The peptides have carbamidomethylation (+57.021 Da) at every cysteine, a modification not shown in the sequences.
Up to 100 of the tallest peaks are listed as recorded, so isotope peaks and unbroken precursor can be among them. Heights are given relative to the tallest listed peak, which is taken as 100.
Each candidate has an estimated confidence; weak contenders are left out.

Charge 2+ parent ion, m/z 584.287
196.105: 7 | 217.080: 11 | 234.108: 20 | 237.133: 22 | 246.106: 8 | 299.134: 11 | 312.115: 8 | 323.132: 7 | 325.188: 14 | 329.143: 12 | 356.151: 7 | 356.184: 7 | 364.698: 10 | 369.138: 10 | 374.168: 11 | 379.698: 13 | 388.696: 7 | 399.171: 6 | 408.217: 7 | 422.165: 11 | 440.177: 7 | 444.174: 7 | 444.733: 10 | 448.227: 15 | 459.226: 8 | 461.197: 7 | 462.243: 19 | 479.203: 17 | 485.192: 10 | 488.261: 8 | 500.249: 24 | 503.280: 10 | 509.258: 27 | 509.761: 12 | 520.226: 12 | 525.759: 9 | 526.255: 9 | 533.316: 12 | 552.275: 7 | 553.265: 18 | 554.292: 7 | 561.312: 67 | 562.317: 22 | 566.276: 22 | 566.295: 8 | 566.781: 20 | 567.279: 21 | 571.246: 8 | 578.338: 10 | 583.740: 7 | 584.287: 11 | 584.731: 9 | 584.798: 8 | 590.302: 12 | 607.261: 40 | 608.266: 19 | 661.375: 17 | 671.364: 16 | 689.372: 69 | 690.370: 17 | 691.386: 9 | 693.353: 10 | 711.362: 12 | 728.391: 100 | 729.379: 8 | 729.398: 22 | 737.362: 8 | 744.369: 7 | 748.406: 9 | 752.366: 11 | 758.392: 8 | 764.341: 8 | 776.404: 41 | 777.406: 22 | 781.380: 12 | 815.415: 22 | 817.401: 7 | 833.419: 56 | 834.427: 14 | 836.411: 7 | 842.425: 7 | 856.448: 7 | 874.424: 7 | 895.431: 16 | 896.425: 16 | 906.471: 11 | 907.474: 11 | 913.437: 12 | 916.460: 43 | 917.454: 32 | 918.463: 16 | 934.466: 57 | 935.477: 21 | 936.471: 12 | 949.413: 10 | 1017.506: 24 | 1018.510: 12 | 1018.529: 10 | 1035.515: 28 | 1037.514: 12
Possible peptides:
1. VHGPGIQSGTTN [0.99]
Mods: none
Calculated mass: 1166.5680 Da
Explained intensity: 54%
Bonds covered: 9 of 11
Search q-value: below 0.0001
Protein: Filamin-A (FLNA, P21333)
Organism: Homo sapiens
Observed mass: 1166.559 Da
Specificity: one end was not made by the enzyme
Ion assignments: y2-NH3 (217.080) | y2 (234.108) | b2 (237.133) | internal SGT (246.106) | y4-H2O (374.168) | b8-H2O 2+ (379.698) | b8 2+ (388.696) | b9-H2O 2+ (408.217) | b5 (448.227) | b10-NH3 2+ (459.226) | y5-H2O (461.197) | y5 (479.203) | b11-H2O 2+ (509.258) | b11-H2O 2+ M+1 (509.761) | y11-H2O 2+ (525.759) | a6 (533.316) | b6 (561.312) | b6 M+1 (562.317) | precursor 2+ (584.287) | y6 (607.261) | y6 M+1 (608.266) | a7 (661.375) | b7-H2O (671.364) | b7 (689.372) | b7 M+1 (690.370) | a8 (748.406) | b8-H2O (758.392) | b8 (776.404) | b8 M+1 (777.406) | b9-H2O (815.415) | b9 (833.419) | b9 M+1 (834.427) | y9 (874.424) | a10 (906.471) | a10 M+1 (907.474) | y10-H2O (913.437) | b10-H2O (916.460) | b10 (934.466) | b10 M+1 (935.477) | b11-H2O (1017.506) | b11-H2O M+1 (1018.510) | b11 (1035.515)

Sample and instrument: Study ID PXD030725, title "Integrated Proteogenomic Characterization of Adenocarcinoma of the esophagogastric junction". Sample source (organism): Homo sapiens. Experimental condition: material: esophagogastric junction tissue. The protease here was trypsin. Mass spectrometer: autoflex.